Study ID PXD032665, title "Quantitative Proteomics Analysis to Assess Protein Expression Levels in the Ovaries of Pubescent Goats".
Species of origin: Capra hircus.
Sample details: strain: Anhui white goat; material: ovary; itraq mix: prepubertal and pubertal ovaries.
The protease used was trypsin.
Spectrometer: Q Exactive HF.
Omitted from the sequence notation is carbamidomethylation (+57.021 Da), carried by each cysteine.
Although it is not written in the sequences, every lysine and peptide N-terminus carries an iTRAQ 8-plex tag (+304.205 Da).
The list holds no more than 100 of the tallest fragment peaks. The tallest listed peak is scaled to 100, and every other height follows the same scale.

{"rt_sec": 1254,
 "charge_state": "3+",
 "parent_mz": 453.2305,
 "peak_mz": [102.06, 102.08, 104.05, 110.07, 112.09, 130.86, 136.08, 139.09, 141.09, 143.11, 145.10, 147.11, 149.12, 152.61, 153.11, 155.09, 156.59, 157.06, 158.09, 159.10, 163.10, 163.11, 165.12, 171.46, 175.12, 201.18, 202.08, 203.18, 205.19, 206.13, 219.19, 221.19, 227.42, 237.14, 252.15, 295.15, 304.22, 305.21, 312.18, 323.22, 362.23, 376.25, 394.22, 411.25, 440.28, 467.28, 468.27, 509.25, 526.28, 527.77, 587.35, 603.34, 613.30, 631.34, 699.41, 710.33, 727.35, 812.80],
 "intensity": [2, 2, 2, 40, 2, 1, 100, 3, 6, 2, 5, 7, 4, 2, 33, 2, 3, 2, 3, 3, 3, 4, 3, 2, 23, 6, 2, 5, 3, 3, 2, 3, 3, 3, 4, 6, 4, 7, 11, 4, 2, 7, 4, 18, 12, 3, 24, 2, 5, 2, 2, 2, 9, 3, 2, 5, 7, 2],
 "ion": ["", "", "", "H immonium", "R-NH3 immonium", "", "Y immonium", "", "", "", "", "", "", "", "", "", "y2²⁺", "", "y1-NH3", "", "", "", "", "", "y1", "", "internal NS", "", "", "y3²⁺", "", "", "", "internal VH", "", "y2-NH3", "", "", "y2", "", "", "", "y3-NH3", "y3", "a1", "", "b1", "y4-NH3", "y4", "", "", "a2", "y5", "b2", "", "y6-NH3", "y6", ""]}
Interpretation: YYNSDVHR
Confidence in the match: very strong
Next best: n/a
Monoisotopic mass: 1356.6729 Da; Backbone bonds with an ion: 7 of 7; Measured neutral mass: 1356.670 Da